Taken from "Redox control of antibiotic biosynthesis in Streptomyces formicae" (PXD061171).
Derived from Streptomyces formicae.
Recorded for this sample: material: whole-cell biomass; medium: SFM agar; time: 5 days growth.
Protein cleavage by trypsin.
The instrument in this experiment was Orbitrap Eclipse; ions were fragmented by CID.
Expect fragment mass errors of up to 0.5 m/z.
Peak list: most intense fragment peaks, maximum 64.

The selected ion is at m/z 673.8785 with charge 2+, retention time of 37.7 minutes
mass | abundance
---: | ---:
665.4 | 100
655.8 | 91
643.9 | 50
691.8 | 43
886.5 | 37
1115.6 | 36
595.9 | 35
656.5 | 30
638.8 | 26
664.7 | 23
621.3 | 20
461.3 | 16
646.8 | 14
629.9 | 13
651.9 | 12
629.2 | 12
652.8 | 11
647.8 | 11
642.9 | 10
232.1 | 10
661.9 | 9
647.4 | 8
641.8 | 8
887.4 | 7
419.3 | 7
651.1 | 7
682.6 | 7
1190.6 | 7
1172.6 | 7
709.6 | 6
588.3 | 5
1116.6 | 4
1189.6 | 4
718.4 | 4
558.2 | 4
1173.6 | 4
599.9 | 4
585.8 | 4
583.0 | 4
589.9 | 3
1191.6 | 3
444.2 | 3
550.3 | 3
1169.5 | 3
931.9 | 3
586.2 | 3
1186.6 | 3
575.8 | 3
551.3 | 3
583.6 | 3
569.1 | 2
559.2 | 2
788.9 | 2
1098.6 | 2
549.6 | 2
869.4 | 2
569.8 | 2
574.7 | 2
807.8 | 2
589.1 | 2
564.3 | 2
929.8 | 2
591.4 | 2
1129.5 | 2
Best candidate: [TMTpro]-RPAPPYEGR
Match confidence: secure
PTMs: a TMTpro tag on the N-terminus
Theoretical neutral mass: 1345.7427 Da
Precursor error: -0.2 ppm
Protein match: Aminoglycoside phosphotransferase domain-containing protein (KY5_0106, A0A291Q0V7)
Organism: Streptomyces formicae
Order taken from the database: P2-A3, P5-E7
Annotated peaks:
232.1,y2+
621.3,y5+
718.4,y6+
886.5,y8+
461.3,b1+
629.2,b3+
1115.6,b7+
1172.6,b8+
869.4,y8-NH3+
1098.6,b7-NH3+
664.7,precursor-H2O++
887.4,y8+ M+1
1116.6,b7+ M+1
1173.6,b8+ M+1